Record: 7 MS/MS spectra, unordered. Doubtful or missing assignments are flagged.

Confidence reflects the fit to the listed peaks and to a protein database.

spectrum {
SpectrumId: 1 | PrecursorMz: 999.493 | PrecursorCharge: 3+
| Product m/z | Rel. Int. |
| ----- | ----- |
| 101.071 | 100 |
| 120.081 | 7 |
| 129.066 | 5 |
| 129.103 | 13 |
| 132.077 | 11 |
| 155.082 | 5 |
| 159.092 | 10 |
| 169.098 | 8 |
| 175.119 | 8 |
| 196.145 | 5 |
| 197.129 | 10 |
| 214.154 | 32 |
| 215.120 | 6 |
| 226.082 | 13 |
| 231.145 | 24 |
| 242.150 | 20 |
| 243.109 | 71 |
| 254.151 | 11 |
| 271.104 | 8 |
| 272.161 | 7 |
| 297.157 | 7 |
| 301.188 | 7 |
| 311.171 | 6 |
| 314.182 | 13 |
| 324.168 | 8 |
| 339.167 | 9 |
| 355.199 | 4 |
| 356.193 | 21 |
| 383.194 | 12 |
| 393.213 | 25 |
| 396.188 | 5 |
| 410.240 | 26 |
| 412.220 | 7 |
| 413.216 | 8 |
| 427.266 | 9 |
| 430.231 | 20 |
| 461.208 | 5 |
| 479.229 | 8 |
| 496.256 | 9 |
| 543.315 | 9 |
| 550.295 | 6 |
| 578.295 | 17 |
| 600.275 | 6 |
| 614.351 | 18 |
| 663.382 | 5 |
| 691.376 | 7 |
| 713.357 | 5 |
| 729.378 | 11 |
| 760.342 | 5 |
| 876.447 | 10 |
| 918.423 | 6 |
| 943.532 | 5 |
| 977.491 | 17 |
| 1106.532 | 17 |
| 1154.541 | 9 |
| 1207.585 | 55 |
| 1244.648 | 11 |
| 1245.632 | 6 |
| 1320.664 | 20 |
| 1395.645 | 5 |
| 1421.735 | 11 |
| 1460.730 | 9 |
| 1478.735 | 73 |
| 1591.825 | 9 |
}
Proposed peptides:
  IIRLEGNFWDIGEGPSGPNTEIFYDR via the M+1 peak [0.90]
Elemental formula: C136H199N35O42
Theoretical neutral mass: 2994.4512 Da
Matched intensity: 7%
Cleavages seen: 7 of 25
Fragment assignments: [(120.081, "imm(F)"), (159.092, "imm(W)"), (175.119, "y1"), (600.275, "y4"), (713.357, "y5"), (943.532, "b8"), (1154.541, "y9"), (1244.648, "b10"), (1395.645, "y12")]

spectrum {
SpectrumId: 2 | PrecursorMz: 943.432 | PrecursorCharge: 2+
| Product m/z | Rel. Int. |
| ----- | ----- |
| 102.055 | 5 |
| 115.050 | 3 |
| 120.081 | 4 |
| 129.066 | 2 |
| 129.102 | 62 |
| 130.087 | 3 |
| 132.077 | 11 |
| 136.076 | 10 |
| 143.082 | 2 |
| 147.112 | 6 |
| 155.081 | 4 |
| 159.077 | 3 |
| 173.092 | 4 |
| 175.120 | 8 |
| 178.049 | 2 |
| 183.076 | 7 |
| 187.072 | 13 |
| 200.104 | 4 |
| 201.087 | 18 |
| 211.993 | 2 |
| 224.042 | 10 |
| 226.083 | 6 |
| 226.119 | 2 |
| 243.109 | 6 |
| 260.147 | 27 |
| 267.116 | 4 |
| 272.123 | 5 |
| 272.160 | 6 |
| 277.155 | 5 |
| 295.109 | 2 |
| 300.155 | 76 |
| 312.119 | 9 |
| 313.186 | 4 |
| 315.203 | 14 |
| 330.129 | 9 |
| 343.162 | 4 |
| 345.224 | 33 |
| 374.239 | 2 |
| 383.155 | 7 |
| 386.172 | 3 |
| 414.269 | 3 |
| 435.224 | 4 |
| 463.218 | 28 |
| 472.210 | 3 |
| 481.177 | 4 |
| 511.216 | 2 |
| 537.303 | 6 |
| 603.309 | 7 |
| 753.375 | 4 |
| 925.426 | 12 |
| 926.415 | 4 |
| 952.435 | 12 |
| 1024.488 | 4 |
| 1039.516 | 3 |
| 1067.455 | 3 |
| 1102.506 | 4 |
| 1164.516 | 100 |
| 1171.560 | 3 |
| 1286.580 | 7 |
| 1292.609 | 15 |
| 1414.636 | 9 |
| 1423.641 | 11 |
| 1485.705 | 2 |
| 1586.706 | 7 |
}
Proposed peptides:
  DAIYMKPDFSDE[Methyl]DGIR [0.60]
  DAIYMKPDFSDED[Methyl]GIR [0.30]
Same sequence; the site is what is uncertain.
Fragment assignments, assuming the first: [(120.081, "imm(F)"), (136.076, "imm(Y)"), (159.077, "a2"), (175.120, "y1"), (187.072, "b2"), (267.116, "int(YM-CO)"), (272.160, "a3"), (277.155, "int(IY)"), (295.109, "int(YM)"), (300.155, "b3"), (345.224, "y3"), (435.224, "a4"), (463.218, "b4"), (603.309, "y5"), (952.435, "y8"), (1067.455, "y9"), (1164.516, "y10"), (1292.609, "y11"), (1423.641, "y12"), (1586.706, "y13")]
Probably co-isolated: EAEAAGADFVGDTDYINK [z=2] - y1 147.112, b2 201.087, b3 330.129, y3 374.239, y4 537.303, y6 753.375, y8 925.426, y9 1024.488, y10 1171.560, y11 1286.580

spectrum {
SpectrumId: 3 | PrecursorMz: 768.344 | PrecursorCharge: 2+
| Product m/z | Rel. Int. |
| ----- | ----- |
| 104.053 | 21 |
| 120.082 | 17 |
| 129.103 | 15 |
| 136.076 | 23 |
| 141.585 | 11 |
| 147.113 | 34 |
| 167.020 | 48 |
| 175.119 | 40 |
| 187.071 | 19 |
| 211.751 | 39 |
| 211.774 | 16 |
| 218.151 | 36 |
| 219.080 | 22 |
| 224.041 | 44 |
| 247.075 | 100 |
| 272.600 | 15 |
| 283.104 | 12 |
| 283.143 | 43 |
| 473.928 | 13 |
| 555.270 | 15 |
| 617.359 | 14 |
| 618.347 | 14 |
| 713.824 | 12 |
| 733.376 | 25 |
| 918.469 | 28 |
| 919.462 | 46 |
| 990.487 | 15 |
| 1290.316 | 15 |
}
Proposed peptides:
  MDANNAWDAN[Deamidated]TLAK [0.90]
Elemental formula: C64H98N18O24S
Theoretical neutral mass: 1534.6722 Da
Matched intensity: 46%
Cleavages seen: 7 of 13
Fragment assignments: [(104.053, "imm(M)"), (129.103, "y1-H2O"), (147.113, "y1"), (187.071, "int(DA)"), (218.151, "y2"), (219.080, "a2"), (247.075, "b2"), (618.347, "y6"), (733.376, "y7"), (919.462, "y8"), (990.487, "y9")]

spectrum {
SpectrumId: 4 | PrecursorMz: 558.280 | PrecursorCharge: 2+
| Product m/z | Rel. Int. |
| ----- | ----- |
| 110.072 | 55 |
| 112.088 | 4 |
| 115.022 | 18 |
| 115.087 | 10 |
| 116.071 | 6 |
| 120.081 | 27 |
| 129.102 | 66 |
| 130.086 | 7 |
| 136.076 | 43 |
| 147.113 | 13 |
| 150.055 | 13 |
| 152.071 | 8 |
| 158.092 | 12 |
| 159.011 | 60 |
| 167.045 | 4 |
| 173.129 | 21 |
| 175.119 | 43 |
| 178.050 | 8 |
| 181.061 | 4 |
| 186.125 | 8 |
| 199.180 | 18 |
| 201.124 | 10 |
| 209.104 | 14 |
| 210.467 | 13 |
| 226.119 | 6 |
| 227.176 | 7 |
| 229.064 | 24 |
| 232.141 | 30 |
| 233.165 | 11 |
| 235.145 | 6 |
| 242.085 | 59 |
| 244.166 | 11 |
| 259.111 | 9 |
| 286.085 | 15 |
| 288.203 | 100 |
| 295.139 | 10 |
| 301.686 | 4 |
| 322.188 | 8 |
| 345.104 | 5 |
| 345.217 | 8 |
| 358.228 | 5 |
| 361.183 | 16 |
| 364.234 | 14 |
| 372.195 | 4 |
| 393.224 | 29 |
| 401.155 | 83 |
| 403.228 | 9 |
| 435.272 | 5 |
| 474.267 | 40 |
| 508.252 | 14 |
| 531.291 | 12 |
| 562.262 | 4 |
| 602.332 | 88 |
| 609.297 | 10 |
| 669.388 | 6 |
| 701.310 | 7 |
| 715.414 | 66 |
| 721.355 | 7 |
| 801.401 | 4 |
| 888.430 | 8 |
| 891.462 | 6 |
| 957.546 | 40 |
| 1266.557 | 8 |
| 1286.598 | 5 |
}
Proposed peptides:
  MN[Ammonia-loss]GDIKIEGR [0.35]
Fragment assignments: [(112.088, "imm(R-NH3)"), (158.092, "y1-NH3"), (175.119, "y1"), (229.064, "b2"), (232.141, "y2"), (286.085, "b3"), (301.686, "y5++"), (358.228, "y6++"), (361.183, "y3"), (474.267, "y4")]

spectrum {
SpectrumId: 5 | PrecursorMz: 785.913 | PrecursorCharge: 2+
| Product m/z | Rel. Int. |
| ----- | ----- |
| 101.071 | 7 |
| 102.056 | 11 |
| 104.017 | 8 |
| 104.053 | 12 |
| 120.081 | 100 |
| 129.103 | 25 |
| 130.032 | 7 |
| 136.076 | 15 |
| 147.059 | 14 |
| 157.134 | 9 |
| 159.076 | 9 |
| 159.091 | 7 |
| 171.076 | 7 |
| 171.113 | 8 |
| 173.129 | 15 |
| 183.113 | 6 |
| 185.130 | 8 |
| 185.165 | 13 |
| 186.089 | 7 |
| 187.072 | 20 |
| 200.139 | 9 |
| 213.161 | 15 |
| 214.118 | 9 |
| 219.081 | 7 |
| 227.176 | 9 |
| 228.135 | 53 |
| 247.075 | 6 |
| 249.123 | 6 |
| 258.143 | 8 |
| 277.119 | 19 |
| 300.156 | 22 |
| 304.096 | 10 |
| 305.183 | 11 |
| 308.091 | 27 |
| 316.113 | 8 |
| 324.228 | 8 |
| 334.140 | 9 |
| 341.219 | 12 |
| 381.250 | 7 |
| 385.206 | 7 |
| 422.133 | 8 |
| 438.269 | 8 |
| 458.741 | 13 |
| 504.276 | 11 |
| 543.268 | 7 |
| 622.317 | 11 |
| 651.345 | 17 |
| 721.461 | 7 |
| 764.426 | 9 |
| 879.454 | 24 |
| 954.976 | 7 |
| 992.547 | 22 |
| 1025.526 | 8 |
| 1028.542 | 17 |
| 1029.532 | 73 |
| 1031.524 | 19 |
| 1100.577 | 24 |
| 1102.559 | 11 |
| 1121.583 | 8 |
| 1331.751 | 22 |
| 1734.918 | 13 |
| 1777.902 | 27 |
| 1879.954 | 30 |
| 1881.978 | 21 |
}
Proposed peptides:
  LNIPIIGIVDTNC[+71.0371]D [0.80]
Fragment assignments: [(200.139, "a2"), (228.135, "b2"), (308.091, "y2"), (341.219, "b3"), (422.133, "y3"), (438.269, "b4"), (721.461, "b7")]

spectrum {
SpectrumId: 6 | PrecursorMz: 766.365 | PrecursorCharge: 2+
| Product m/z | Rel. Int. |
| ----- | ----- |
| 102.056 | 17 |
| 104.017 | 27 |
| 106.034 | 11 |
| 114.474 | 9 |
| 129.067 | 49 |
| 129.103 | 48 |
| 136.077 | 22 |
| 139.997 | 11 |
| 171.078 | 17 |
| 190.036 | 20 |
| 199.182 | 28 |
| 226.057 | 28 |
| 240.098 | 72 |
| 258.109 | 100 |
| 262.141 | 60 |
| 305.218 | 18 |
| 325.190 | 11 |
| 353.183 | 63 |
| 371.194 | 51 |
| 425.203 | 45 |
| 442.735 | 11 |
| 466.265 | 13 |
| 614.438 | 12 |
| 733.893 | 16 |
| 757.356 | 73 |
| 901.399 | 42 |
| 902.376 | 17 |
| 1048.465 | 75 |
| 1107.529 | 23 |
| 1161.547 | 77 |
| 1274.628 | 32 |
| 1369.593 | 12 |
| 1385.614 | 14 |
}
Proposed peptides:
  EQLIFPEIDYDK and a sodium ion in place of a proton (+21.982 Da), position not fixed by the fragments [0.90]
Fragment assignments: [(102.056, "a1"), (129.103, "y1-H2O"), (136.077, "imm(Y)"), (240.098, "b2-H2O"), (258.109, "b2"), (262.141, "y2"), (353.183, "b3-H2O"), (371.194, "b3"), (425.203, "y3"), (466.265, "b4-H2O"), (757.356, "prec-H2O++"), (901.399, "y7"), (1048.465, "y8"), (1107.529, "b9"), (1161.547, "y9"), (1274.628, "y10"), (1385.614, "b11")]

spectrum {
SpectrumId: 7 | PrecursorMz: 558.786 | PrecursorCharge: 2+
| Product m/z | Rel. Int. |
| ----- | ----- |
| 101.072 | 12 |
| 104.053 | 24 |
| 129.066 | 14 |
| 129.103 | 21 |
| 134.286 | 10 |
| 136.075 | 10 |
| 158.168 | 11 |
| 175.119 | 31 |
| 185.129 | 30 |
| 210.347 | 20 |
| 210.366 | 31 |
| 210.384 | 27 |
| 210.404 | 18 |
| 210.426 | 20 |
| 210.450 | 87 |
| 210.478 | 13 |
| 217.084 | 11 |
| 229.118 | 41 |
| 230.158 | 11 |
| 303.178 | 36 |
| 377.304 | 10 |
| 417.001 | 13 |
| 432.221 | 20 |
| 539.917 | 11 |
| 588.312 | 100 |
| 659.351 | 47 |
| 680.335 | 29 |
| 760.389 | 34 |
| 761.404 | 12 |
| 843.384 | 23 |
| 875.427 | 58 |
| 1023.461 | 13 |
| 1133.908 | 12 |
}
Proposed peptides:
  GALDTAGVE[Methyl]NR [0.80]
Fragment assignments: [(101.072, "a2"), (129.066, "b2"), (175.119, "y1"), (432.221, "y3"), (588.312, "y5"), (659.351, "y6"), (760.389, "y7"), (875.427, "y8")]

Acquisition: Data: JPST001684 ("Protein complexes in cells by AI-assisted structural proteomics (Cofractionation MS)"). Origin (species): Bacillus subtilis subsp. subtilis str. 168. Proteins were subjected to digestion with trypsin. Measurements were performed with Q Exactive as the instrument.